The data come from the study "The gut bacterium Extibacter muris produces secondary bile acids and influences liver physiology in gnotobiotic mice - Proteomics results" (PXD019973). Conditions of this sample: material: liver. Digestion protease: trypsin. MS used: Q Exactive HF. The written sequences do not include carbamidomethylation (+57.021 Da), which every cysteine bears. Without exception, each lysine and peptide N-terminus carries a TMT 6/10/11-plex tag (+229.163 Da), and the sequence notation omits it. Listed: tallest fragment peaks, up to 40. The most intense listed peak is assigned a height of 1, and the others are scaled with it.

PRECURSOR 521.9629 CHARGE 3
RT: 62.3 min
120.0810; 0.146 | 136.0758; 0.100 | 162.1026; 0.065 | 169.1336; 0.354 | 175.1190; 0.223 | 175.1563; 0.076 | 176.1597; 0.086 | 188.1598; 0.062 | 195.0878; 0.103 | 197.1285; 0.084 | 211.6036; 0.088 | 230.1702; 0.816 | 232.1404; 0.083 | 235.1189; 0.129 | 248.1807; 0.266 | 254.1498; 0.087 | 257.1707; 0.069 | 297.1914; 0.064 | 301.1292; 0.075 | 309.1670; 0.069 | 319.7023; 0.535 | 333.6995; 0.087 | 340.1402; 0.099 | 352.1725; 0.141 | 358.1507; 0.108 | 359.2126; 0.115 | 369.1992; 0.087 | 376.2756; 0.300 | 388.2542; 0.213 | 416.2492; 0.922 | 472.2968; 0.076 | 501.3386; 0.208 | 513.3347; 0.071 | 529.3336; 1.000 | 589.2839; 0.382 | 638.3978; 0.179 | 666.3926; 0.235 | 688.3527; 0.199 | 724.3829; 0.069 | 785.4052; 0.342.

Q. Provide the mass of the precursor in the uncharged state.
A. Take the m/z, subtract 1.00728, multiply what remains by 3, and you get 1562.867 Da.

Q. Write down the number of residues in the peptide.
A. 11 residues long.

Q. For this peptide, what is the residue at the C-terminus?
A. Arginine (R)

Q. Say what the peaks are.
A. y1 = 175.1190, y2 = 232.1404, y3 = 369.1992, y5 = 589.2839, y6 = 688.3527, y7 = 785.4052, b1 = 416.2492, b2 = 529.3336, b3 = 666.3926, b3 2+ = 333.6995, y3-NH3 = 352.1725, a1 = 388.2542, a2 = 501.3386, a3 = 638.3978, PV-CO internal = 169.1336, HG internal = 195.0878, PV internal = 197.1285, PVG internal = 254.1498, YH internal = 301.1292, GYH internal = 358.1507, imm(Y) = 136.0758, intact tag = 230.1702

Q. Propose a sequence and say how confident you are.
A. WLHLPVGYHGR
Assignment confidence: 0.99